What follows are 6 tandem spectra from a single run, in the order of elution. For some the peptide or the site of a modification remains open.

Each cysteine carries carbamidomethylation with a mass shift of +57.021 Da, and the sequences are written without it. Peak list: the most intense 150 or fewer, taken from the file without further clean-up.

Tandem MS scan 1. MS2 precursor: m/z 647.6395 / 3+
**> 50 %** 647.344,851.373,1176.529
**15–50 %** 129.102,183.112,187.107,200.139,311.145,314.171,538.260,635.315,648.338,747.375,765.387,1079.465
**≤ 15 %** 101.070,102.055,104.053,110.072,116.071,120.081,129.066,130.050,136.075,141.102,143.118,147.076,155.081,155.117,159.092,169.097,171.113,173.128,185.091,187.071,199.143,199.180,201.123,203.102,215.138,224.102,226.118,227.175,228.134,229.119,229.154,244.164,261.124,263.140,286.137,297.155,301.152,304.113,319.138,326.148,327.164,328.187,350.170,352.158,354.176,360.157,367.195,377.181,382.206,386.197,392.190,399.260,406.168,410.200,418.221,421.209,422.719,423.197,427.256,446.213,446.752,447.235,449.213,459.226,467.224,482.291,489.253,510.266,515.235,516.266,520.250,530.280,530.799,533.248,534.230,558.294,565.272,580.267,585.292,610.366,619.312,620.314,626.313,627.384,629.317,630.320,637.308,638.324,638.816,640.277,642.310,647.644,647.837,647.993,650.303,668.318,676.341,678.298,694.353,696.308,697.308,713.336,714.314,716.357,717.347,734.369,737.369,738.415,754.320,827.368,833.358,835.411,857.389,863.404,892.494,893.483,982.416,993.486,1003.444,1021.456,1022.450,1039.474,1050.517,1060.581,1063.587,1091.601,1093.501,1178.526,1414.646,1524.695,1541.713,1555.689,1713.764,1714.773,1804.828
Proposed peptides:
1) QVPSGPAGAPPMPGGPHSYH	90%
Explained peaks: 101.070 = a1, 104.053 = immonium M, 110.072 = immonium H, 136.075 = immonium Y, 200.139 = a2, 226.118 = internal GPA, 228.134 = b2, 297.155 = internal PAGA, 319.138 = y2, 326.148 = internal PPM, 406.168 = y3, 410.200 = internal PSGPA, 446.213 = internal PGGPH, 467.224 = internal PSGPAG, 619.312 = b7-H2O, 620.314 = b7-H2O isotope, 640.277 = y5, 676.341 = b8-H2O, 694.353 = b8, 747.375 = b9-H2O, 754.320 = y7, 765.387 = b9, 833.358 = y8-H2O, 851.373 = y8, 857.389 = y18(2+), 982.416 = y9, 1079.465 = y10, 1176.529 = y11, 1713.764 = y18, 1714.773 = y18 isotope

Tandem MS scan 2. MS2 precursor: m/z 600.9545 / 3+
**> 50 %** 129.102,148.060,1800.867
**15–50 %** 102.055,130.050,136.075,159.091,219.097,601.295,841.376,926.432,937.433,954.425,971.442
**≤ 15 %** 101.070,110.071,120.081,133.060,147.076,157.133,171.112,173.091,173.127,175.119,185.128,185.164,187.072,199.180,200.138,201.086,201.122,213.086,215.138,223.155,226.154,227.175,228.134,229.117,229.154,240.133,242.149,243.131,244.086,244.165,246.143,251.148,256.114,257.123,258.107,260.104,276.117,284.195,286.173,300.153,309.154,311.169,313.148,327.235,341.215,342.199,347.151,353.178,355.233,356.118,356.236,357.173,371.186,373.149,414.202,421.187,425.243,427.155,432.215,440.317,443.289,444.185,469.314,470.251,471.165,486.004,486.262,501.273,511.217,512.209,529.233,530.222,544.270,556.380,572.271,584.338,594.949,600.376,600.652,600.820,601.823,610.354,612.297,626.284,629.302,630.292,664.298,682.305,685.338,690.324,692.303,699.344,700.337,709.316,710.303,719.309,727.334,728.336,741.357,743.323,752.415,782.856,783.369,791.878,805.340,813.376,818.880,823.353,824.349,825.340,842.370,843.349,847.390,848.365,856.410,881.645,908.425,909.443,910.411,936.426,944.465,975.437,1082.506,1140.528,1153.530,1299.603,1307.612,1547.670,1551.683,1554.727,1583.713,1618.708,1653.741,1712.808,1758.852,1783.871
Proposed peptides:
1) QERDPTNIKWGEAGAE	99%
Explained peaks: 101.070 = a1, 102.055 = immonium E, 130.050 = y1-H2O, 148.060 = y1, 159.091 = immonium W, 201.086 = y2-H2O, 219.097 = y2, 256.114 = b4-H2O(2+), 258.107 = b2, 276.117 = y3, 313.148 = internal PTN, 347.151 = y4, 373.149 = internal WGE, 414.202 = b3, 421.187 = b7(2+), 444.185 = internal WGEA, 512.209 = b4-NH3, 529.233 = b4, 594.949 = precursor-H2O(3+), 626.284 = b5, 709.316 = b6-H2O, 710.303 = b6-NH3, 727.334 = b6, 728.336 = b6 isotope, 783.369 = b14-NH3(2+), 791.878 = b14(2+), 813.376 = a7, 818.880 = b15-NH3(2+), 824.349 = b7-NH3, 841.376 = b7, 847.390 = y8, 937.433 = b8-NH3

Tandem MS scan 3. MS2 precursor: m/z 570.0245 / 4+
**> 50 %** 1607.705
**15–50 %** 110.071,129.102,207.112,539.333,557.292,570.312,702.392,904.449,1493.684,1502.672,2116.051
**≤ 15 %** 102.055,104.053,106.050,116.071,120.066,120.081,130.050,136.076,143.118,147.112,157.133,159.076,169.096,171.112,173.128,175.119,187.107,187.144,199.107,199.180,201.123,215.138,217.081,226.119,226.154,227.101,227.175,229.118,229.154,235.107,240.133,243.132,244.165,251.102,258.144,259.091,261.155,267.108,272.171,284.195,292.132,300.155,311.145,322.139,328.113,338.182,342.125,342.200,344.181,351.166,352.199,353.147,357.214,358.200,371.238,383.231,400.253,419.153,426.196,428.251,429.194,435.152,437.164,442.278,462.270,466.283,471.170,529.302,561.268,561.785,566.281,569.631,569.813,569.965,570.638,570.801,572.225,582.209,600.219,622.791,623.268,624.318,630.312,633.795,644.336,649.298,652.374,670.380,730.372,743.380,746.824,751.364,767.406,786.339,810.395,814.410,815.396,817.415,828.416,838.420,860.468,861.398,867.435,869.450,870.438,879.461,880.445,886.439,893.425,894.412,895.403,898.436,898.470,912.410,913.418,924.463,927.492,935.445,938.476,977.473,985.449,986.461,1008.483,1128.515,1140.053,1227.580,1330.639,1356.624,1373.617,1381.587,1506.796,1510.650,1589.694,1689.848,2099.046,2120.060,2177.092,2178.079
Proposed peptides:
1) KEGLELPEDEEEKKKMEES	99%
Explained peaks: 102.055 = immonium E, 104.053 = immonium M, 106.050 = y1, 217.081 = y2-H2O, 240.133 = b2-H2O, 258.144 = b2, 300.155 = internal EGL, 400.253 = a4, 428.251 = b4, 429.194 = internal EGLE, 471.170 = internal PEDE, 557.292 = b5, 623.268 = y5, 633.795 = y10(2+), 652.374 = b6-H2O, 670.380 = b6, 746.824 = y12-H2O(2+), 751.364 = y6, 879.461 = y7, 1008.483 = y8, 1381.587 = b12-NH3, 1510.650 = y12, 1589.694 = y13-H2O, 1607.705 = y13

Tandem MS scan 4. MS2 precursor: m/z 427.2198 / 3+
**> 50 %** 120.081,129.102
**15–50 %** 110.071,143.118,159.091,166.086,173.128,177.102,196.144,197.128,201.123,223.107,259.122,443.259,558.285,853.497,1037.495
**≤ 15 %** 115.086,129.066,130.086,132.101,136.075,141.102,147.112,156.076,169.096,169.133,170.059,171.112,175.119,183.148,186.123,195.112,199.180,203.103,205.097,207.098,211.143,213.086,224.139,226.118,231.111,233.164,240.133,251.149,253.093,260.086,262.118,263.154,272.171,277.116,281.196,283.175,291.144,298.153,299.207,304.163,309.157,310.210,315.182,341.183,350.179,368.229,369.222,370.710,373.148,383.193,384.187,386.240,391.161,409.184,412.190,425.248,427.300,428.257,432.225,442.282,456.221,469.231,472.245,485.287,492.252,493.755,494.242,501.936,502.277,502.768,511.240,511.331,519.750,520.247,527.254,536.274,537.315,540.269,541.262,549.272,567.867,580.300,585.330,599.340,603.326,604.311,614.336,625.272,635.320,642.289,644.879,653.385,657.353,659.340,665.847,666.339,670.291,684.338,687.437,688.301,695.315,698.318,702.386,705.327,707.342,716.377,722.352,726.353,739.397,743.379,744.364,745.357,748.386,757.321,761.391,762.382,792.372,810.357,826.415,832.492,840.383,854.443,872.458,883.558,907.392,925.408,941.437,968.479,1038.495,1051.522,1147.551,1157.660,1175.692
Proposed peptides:
1) KGISGDWKNQF	99%
Explained peaks: 120.081 = immonium F, 141.102 = b3-H2O(2+), 159.091 = immonium W, 166.086 = y1, 169.096 = b2-NH3, 186.123 = b2, 260.086 = internal SGD, 277.116 = y2-NH3, 281.196 = b3-H2O, 299.207 = b3, 368.229 = b4-H2O, 386.240 = b4, 391.161 = y3-NH3, 425.248 = b5-H2O, 443.259 = b5, 493.755 = b9(2+), 541.262 = b6-NH3, 549.272 = b10-NH3(2+), 558.285 = b6, 705.327 = y5-NH3, 722.352 = y5, 726.353 = b7-H2O, 744.364 = b7, 854.443 = b8-H2O, 872.458 = b8

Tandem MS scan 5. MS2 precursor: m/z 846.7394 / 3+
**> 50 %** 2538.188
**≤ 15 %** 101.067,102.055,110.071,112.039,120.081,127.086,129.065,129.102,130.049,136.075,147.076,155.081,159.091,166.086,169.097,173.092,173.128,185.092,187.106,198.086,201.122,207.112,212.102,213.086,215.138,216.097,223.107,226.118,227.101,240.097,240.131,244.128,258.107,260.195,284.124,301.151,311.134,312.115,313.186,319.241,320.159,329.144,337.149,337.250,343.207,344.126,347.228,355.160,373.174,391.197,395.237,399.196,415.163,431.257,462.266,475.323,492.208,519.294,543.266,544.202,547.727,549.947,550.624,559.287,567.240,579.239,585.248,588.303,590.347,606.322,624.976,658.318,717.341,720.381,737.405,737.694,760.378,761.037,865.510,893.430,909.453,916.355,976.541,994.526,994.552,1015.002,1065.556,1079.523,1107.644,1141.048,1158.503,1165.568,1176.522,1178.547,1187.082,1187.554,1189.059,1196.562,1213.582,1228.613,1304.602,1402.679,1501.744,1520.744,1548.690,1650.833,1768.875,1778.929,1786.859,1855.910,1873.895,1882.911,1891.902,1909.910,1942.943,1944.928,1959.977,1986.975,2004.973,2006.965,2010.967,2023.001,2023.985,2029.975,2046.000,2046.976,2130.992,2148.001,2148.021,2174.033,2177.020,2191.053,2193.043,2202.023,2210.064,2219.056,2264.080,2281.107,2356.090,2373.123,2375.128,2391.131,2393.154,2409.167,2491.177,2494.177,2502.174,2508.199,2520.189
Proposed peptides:
1) (ac)-SQAYSSSQRVSSYRRTFGGAPGF	60%
Explained peaks: 102.055 = a1, 120.081 = immonium F, 130.049 = b1, 136.075 = immonium Y, 166.086 = y1, 223.107 = y2, 240.097 = b2-H2O, 258.107 = b2, 301.151 = a3, 311.134 = b3-H2O, 312.115 = b3-NH3, 320.159 = y3, 329.144 = b3, 391.197 = y4, 492.208 = b4, 579.239 = b5, 658.318 = y12(2+), 761.037 = y21(3+), 893.430 = b15(2+), 909.453 = y9, 1015.002 = y19-H2O(2+), 1065.556 = y10, 1141.048 = y21(2+), 1178.547 = b22-NH3(2+), 1187.082 = b22(2+), 1196.562 = y22-NH3(2+), 1228.613 = y11, 1402.679 = y13, 1501.744 = y14, 1768.875 = y16-NH3, 1855.910 = y17-NH3, 1942.943 = y18-NH3, 1959.977 = y18, 2029.975 = y19-NH3, 2046.976 = y19, 2130.992 = b19-NH3, 2148.021 = b19, 2191.053 = a20, 2193.043 = y20-NH3, 2202.023 = b20-NH3, 2210.064 = y20, 2219.056 = b20, 2264.080 = y21-NH3, 2281.107 = y21, 2356.090 = b22-NH3, 2373.123 = b22, 2391.131 = y22-H2O, 2409.167 = y22

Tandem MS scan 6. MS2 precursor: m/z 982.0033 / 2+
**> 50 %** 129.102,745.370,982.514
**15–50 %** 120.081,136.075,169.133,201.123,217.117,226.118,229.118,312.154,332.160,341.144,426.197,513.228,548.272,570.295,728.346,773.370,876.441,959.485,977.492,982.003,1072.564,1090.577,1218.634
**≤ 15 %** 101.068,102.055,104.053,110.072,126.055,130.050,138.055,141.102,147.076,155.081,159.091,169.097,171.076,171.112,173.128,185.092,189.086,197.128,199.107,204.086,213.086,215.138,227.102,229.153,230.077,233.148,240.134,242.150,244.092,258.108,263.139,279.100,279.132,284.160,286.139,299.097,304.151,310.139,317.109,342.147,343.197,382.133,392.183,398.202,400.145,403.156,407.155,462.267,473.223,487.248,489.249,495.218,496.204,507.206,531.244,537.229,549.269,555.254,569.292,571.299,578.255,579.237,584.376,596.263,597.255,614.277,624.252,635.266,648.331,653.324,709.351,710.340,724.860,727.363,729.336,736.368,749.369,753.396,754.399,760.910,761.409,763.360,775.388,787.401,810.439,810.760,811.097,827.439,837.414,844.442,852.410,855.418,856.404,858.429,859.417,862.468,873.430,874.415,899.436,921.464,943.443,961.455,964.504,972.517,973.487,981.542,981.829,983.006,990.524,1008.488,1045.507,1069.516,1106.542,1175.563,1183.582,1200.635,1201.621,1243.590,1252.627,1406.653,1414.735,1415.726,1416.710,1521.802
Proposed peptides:
1) DIYDQKLTLQPVDNSTI	99%
Explained peaks: 136.075 = immonium Y, 201.123 = a2, 215.138 = y2-H2O, 229.118 = b2, 233.148 = y2, 299.097 = internal DNS-H2O, 312.154 = internal PVD, 317.109 = internal DNS, 343.197 = internal TLQ, 392.183 = b3, 407.155 = internal YDQ, 426.197 = internal PVDN, 489.249 = b8(2+), 507.206 = b4, 513.228 = internal PVDNS, 531.244 = y5-H2O, 614.277 = internal PVDNST, 635.266 = b5, 727.363 = y7-H2O, 728.346 = y7-NH3, 745.370 = y7, 763.360 = b6, 855.418 = y8-H2O, 856.404 = y8-NH3, 858.429 = b7-H2O, 859.417 = b7-NH3, 873.430 = y8, 876.441 = b7, 959.485 = b8-H2O, 973.487 = precursor-NH3(2+), 977.492 = b8, 982.003 = precursor(2+), 1072.564 = b9-H2O, 1090.577 = b9, 1200.635 = y11, 1218.634 = b10

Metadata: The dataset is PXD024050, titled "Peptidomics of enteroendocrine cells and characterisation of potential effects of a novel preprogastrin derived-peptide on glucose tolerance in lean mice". This sample is of Mus musculus origin. Peptidomics of mouse enteroendocrine cells (FACS-purified NeuroD1/YFP-positive cells), gastrointestinal tissue and primary intestinal culture supernatants to identify novel gut-derived peptides. Designs include regional comparison along the gut, basal versus forskolin/IBMX/glucose-stimulated secretion, and lean versus high fat diet-fed mice. Selected candidate peptides were then tested in vivo for effects on glucose tolerance. The analysis was done without digesting the sample with a protease. Instrument for these spectra: Q Exactive.